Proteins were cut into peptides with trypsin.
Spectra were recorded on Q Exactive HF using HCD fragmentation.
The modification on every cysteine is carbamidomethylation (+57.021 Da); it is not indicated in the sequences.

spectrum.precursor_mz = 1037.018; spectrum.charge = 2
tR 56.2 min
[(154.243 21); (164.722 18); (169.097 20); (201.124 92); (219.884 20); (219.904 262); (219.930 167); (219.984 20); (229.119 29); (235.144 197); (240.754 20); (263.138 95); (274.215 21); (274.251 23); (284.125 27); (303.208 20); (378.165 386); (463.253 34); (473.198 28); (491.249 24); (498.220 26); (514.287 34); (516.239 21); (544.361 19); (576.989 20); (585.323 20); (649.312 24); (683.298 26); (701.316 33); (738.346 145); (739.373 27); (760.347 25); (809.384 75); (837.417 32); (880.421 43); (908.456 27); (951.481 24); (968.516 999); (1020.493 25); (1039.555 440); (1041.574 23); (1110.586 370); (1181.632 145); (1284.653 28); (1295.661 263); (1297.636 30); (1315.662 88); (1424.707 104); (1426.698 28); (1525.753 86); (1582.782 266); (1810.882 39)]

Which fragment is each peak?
{"514.287": "y5", "968.516": "y9", "1039.555": "y10 +A", "1110.586": "y11 +A", "1181.632": "y12 +A", "1295.661": "y13 +N", "1424.707": "y14 +E", "1525.753": "y15 +T", "1582.782": "y16 +G", "1810.882": "y18 +DL", "263.138": "b2 +YV", "378.165": "b3 +D", "491.249": "b4 +L", "649.312": "b6 +GT", "951.481": "y9-NH3", "760.347": "b7-H2O", "235.144": "a2", "463.253": "a4", "169.097": "AP internal", "201.124": "DL-CO internal", "229.119": "DL internal", "284.125": "PAD internal"}

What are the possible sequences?
YVDLGTENAAAPNSRPADVI [99%]

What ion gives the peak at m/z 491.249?
The peak at m/z 491.249 comes from b4, that is, the first 4 residues (YVDL), charge 1+.

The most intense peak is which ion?
The identity of the m/z 968.516 peak is y9: the last 9 residues (PNSRPADVI), charge 1+.

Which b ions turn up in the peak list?
b2, b3, b4 and b6.